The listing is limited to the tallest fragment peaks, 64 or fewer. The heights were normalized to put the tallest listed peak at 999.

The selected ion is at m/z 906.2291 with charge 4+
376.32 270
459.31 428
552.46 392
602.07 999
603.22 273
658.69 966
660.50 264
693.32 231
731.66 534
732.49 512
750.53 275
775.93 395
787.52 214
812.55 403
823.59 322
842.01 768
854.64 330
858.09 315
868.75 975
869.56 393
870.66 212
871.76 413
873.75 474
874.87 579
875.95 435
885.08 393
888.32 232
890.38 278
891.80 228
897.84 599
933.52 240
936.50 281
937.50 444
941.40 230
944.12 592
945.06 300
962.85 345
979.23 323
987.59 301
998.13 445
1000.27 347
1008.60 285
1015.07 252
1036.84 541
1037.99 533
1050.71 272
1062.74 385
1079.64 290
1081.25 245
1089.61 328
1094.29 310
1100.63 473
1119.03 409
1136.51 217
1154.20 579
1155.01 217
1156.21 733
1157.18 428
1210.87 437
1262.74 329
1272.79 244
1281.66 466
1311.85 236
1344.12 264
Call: [+229.1629]-K[+229.1629]NTDSVVIFSGEGSDELTQGYIYFHK[+229.1629]
Estimated probability: 99%
Molecular formula: C156[13C]12H256N35[15N]3O50
Theoretical neutral mass: 3620.8971 Da
Precursor error: -2.7 ppm
Intensity explained: 38%
Protein's organism: Homo sapiens
Peak identities: 376.32 is y1 | 459.31 is b4(2+) | 552.46 is b6(2+) | 602.07 is b7(2+) | 658.69 is b8(2+) | 660.50 is y3 | 693.32 is y9(2+) | 823.59 is y4 | 868.75 is b12(2+) | 873.75 is y21(3+) | 936.50 is y5 | 944.12 is y14(2+) | 998.13 is b15(2+) | 1008.60 is y15(2+) | 1036.84 is y16(2+) | 1062.74 is b16(2+) | 1119.03 is b17(2+) | 1154.20 is y18(2+) | 1210.87 is y19(2+) | 1344.12 is b21(2+) or y22-H2O(2+)

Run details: Sample from Homo sapiens. Peptides were generated by digestion with trypsin. Instrument = Orbitrap Fusion Lumos; fragmentation = CID. Expect fragment mass errors of up to 0.5 m/z.